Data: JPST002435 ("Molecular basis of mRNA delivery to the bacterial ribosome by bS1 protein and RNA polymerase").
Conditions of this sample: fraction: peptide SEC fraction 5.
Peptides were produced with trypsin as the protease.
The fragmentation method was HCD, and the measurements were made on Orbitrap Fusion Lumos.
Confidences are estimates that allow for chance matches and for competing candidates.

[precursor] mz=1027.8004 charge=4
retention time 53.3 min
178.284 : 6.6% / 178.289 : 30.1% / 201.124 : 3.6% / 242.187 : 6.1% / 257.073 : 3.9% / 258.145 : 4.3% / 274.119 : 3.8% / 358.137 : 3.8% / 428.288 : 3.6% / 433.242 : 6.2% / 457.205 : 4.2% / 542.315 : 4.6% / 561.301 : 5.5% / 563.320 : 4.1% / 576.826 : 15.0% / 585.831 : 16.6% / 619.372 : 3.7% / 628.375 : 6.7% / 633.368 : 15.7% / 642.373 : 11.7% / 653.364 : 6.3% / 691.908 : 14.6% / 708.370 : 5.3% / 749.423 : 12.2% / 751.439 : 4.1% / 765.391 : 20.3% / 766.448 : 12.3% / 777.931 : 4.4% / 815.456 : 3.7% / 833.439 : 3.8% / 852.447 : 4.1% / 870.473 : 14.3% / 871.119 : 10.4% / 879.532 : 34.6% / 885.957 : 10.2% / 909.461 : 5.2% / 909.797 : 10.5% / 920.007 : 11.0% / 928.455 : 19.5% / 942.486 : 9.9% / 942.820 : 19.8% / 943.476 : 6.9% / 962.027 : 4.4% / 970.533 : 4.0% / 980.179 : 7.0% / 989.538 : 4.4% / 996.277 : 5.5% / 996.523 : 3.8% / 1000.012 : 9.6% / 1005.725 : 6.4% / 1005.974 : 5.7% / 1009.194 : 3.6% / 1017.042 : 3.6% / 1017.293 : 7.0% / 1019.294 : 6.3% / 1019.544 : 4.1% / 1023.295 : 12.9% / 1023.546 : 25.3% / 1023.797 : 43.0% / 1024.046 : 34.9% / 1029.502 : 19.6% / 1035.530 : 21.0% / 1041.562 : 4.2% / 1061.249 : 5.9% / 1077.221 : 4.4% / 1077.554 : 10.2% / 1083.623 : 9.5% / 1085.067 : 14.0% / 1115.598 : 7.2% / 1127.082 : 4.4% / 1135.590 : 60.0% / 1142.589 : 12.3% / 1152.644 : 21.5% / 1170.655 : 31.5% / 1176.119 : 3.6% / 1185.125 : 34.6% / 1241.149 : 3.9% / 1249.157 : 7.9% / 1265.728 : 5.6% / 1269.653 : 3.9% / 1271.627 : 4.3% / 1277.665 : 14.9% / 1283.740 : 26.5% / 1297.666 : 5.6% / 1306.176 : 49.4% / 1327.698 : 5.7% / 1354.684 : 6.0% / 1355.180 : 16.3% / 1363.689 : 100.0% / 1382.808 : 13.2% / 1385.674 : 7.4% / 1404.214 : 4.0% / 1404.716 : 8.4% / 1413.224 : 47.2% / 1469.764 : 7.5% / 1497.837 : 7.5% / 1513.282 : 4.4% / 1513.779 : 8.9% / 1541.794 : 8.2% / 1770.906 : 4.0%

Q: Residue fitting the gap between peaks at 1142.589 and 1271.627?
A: For a gap of 129.038, the match is glutamate (E), with residue mass 129.043.

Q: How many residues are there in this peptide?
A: A total of 38 residues.

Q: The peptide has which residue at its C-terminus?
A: K, lysine.

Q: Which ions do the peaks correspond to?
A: 433.242 y4, 561.301 y5 +Q, 708.370 y6 +F, 765.391 y7 +G, 928.455 y8 +Y, 1029.502 y9 +T, 1142.589 y10 +L, 1271.627 y11 +E, 1385.674 y12 +N, 1513.779 y13 +K, 1770.906 y15 +KE, 885.957 y15++, 943.476 y16++ +D, 1000.012 y17++ +L, 1035.530 y18++ +A, 1085.067 y19++ +V, 1135.590 y20++ +T, 1185.125 y21++ +V, 1249.157 y22++ +Q, 1277.665 y23++ +G, 1306.176 y24++ +G, 871.119 y24+++, 1363.689 y25++ +D, 909.461 y25+++, 1413.224 y26++ +V, 942.486 y26+++, 1469.764 y27++ +L, 980.179 y27+++, 1513.282 y28++ +S, 1009.194 y28+++, 1541.794 y29++ +G, 1077.221 y30+++ +F, 653.364 b6, 766.448 b7 +L, 879.532 b8 +L, 1083.623 b10 +FG, 542.315 b10++, 1170.655 b11 +S, 585.831 b11++, 1283.740 b12 +L, 642.373 b12++, 1382.808 b13 +V, 691.908 b13++, 1497.837 b14 +D, 749.423 b14++, 777.931 b15++ +G, 870.473 b17++ +GQ, 920.007 b18++ +V, 970.533 b19++ +T, 989.538 b28+++, 258.145 y2-NH3, 1127.082 y20-NH3++, 1176.119 y21-H2O++, 1297.666 y24-NH3++, 1354.684 y25-H2O++, 1355.180 y25-NH3++, 1404.214 y26-H2O++, 1404.716 y26-NH3++, 1152.644 b11-H2O, 576.826 b11-H2O++, 1265.728 b12-H2O, 633.368 b12-H2O++, 962.027 b19-NH3++, 1023.295 precursor-H2O++++, 1023.546 precursor-NH3++++, 201.124 internal SL, 358.137 internal DGGQ, 909.797 y25+++ M+1, 942.820 y26+++ M+1, 1023.797 precursor-NH3++++ M+1, 1024.046 precursor-NH3++++ M+2, 1077.554 y30+++ M+1

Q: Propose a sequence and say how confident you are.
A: KPLANELLFGSLVDGGQVTVALDKEKNELTYGFQSAQK (prob. 0.99)

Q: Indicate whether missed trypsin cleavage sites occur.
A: Total missed: 2 (after K24 and K26).

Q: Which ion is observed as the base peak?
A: m/z 1363.689 is labelled y25++, which refers to the last 25 residues (DGGQVTVALDKEKNELTYGFQSAQK), charge 2+.

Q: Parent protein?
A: ATP-dependent Clp protease ATP-binding subunit ClpA (clpA, P0ABI1), residues 714 to 751.